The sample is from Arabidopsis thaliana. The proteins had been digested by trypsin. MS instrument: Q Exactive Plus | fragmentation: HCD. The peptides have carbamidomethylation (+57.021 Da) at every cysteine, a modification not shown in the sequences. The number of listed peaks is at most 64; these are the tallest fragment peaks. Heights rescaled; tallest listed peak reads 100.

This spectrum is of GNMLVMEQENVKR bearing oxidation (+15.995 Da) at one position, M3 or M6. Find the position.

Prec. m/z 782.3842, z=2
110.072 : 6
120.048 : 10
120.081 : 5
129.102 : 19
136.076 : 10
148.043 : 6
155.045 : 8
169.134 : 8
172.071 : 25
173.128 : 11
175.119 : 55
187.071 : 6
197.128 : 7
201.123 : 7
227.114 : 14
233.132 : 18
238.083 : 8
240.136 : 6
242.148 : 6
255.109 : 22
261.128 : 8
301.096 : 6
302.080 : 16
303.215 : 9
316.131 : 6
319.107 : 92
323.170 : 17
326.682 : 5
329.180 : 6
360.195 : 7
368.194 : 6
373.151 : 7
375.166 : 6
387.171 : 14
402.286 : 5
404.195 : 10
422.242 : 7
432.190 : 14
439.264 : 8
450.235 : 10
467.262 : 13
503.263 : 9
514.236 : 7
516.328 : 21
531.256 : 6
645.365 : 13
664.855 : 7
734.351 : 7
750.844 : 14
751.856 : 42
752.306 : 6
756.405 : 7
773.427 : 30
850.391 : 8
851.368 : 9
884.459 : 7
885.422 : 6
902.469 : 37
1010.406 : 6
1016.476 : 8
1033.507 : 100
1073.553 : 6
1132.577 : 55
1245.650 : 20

Result: site M3, GNM(+15.99)LVMEQENVKR. A fit to b3 at 319.107, y8 at 1033.507 and y9 at 1132.577 is obtained with M3 and not with M6.

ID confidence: confident, 99%
Identified fragments:
  155.045 b2-NH3
  172.071 b2
  175.119 y1
  233.132 internal M(+15.99)L-CO
  255.109 b3-CH4SO
  261.128 internal M(+15.99)L
  301.096 b3-H2O
  302.080 b3-NH3
  303.215 y2
  319.107 b3
  360.195 internal M(+15.99)LV
  368.194 b4-CH4SO
  402.286 y3
  404.195 a4
  432.190 b4
  467.262 b5-CH4SO
  503.263 a5
  514.236 b5-NH3
  516.328 y4
  531.256 b5
  645.365 y5
  756.405 y6-NH3
  773.427 y6
  884.459 y7-H2O
  902.469 y7
  1016.476 y8-NH3
  1033.507 y8
  1132.577 y9
  1245.650 y10